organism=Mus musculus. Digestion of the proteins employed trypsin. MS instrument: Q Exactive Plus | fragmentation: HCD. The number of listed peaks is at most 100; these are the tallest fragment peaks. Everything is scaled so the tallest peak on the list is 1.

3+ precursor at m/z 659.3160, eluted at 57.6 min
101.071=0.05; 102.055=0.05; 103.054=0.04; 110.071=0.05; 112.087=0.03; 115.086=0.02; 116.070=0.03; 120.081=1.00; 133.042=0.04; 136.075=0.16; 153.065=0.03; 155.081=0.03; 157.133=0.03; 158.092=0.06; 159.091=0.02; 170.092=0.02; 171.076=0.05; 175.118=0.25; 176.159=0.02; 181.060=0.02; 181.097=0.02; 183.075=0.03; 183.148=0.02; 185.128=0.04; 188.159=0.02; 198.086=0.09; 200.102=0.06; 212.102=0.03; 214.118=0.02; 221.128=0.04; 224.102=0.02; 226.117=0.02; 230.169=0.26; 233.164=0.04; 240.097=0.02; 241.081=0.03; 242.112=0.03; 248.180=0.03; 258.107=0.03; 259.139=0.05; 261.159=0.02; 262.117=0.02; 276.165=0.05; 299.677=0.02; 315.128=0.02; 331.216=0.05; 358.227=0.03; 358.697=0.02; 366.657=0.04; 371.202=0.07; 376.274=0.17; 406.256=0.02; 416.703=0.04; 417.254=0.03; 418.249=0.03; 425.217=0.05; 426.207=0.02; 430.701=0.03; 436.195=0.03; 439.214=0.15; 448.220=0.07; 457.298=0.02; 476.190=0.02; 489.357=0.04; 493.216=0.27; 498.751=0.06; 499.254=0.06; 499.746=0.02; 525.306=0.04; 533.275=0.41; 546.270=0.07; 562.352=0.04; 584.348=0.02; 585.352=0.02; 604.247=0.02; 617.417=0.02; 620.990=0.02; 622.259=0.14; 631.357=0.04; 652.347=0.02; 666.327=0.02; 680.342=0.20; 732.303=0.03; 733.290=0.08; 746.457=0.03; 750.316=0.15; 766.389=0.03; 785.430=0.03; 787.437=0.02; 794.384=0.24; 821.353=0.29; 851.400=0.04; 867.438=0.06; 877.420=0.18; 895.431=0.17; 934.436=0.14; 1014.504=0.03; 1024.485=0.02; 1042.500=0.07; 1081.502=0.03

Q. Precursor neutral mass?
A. 1974.926 Da, i.e. (m/z − 1.00728) × 3.

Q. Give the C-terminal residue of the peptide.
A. Arginine (R)

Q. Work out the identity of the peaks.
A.
175.118 y1 +R
276.165 y2 +T
436.195 y3 +C[Carbamidomethyl]
493.216 y4 +G
622.259 y5 +E
750.316 y6 +Q
821.353 y7 +A
934.436 y8 +L
1081.502 y9 +F
331.216 b1 +[TMT6plex]-T
418.249 b2 +S
533.275 b3 +D
680.342 b4 +F
794.384 b5 +N
895.431 b6 +T
1042.500 b7 +F
158.092 y1-NH3
259.139 y2-NH3
476.190 y4-NH3
604.247 y5-H2O
732.303 y6-H2O
733.290 y6-NH3
366.657 y6-H2O 2+
877.420 b6-H2O
1024.485 b7-H2O
652.347 a4
766.389 a5
867.438 a6
1014.504 a7
157.133 int LA-CO
185.128 int LA
200.102 int AQ
233.164 int FL-CO
240.097 int QE-H2O
258.107 int QE
261.159 int FL
262.117 int FN
315.128 int QEG
101.071 immonium Q
102.055 immonium E
112.087 immonium R-NH3
120.081 immonium F
133.042 immonium C(cam)
230.169 whole tag

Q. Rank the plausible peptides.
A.
1) [TMT6plex]-TSDFNTFLAQEGC[Carbamidomethyl]TR - 99%

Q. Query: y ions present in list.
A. y1, y2, y3, y4, y5, y6, y7, y8 and y9.

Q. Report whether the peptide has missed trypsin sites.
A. There are none.

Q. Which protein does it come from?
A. Cysteine and histidine-rich domain-containing protein 1 (Chordc1, Q9D1P4), residues 199 to 213.